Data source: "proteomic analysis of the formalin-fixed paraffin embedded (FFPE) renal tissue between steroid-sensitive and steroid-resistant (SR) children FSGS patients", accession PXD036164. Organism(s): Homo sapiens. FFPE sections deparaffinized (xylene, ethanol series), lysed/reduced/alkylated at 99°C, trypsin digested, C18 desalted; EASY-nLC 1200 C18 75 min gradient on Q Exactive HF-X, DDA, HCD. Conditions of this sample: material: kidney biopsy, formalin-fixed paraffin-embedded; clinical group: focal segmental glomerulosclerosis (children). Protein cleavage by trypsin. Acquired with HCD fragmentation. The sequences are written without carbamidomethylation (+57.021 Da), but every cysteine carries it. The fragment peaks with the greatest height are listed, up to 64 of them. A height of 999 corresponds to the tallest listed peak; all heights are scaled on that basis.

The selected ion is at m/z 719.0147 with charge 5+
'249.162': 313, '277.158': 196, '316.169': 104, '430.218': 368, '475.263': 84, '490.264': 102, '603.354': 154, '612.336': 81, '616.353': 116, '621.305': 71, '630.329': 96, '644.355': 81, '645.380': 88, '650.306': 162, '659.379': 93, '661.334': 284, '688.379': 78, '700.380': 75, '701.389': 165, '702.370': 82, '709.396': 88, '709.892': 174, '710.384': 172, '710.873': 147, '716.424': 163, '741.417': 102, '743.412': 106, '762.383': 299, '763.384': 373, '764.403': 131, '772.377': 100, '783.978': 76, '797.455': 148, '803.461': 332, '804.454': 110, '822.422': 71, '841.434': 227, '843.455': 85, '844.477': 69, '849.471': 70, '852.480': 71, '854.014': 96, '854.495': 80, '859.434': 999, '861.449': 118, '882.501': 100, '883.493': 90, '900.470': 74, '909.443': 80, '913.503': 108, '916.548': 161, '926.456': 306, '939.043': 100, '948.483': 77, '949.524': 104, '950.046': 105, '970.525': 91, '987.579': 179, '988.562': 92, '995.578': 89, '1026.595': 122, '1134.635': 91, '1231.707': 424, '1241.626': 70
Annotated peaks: {"y4": 475.263, "y6 +GE": 661.334, "y7 +T": 762.383, "y8 +P": 859.434, "y8(2+)": 430.218, "b2 +YI": 277.158, "b8": 970.525, "b14(2+)": 797.455, "b15(2+) +I": 854.014, "b16(2+) +G": 882.501, "b17(2+) +L": 939.043, "y8-H2O": 841.434, "y16-NH3(2+)": 849.471, "a2": 249.162, "internal FPA": 316.169}
Shortlist:
- YIFPAHLQKPTLAIIGLIKPLGSM[+15.9949]IPTGETQAR: 90%
Chemical formula: C166H272N42O44S
Theoretical neutral mass: 3590.0058 Da
Backbone bonds with an ion: 10 of 32
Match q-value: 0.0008
Source protein: Flavin-containing monooxygenase 1 (FMO1, Q01740)
Residues: 355-387
Protein's organism: Homo sapiens
Neutral mass: 3590.037 Da
Stretches of unproven order: Y1-I2, F3-Q8, K9-I14, I18-I25, G28-E29, T30-R33
Further peaks fit a co-eluting peptide: AHQANQLYPFAISLIESVR/3 at m/z 719.73, with y4 490.264, y5 603.354, b6 650.306, y8 916.548, b8 926.456, y11 1231.707